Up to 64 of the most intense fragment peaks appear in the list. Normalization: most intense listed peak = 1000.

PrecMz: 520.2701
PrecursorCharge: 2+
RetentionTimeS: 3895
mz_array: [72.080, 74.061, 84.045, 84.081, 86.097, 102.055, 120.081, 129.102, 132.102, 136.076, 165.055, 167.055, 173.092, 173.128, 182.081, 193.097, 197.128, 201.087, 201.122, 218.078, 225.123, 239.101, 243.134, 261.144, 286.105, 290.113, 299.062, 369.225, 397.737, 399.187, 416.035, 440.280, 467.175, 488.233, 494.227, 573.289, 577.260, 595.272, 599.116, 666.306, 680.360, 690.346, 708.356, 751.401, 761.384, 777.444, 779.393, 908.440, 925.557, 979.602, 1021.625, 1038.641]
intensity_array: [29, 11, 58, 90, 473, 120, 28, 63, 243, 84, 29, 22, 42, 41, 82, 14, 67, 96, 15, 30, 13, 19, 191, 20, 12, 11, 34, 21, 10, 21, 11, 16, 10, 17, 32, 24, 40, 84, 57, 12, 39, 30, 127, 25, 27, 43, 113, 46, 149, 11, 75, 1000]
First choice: KYSDTIAEL
Certainty: 99%
Also possible: none
PTMs: none; Chemical formula: C46H74N10O17; Calculated mass: 1038.5233 Da; Mass error: +2.2 ppm; Explained intensity: 47%; Bonds covered: 5 of 8; Species: Homo sapiens; Neutral mass: 1038.526 Da
Fragment ions:
- y1, 132.10
- y2, 261.14
- b4, 494.23
- b5, 595.27
- b6, 708.36
- b7, 779.39
- b8, 908.44
- y2-H2O, 243.13
- b4-NH3²⁺, 239.10
- b5-H2O, 577.26
- b6-H2O, 690.35
- b7-H2O, 761.38
- a6, 680.36
- a7, 751.40
- internal YSDT, 467.18
- Imm-T, 74.06
- Imm-E-H2O, 84.05
- Imm-K-NH3, 84.08
- Imm-L/I, 86.10
- Imm-E, 102.06
- Imm-Y, 136.08

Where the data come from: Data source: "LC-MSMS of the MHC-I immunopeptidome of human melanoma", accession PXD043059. Sample organism: Homo sapiens. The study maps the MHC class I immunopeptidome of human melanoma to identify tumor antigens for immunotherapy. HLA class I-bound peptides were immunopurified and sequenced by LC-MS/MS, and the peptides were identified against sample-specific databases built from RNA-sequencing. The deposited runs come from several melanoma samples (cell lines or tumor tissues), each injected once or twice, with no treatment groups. Measurement was carried out with no protease digestion. Measured on orbitrap.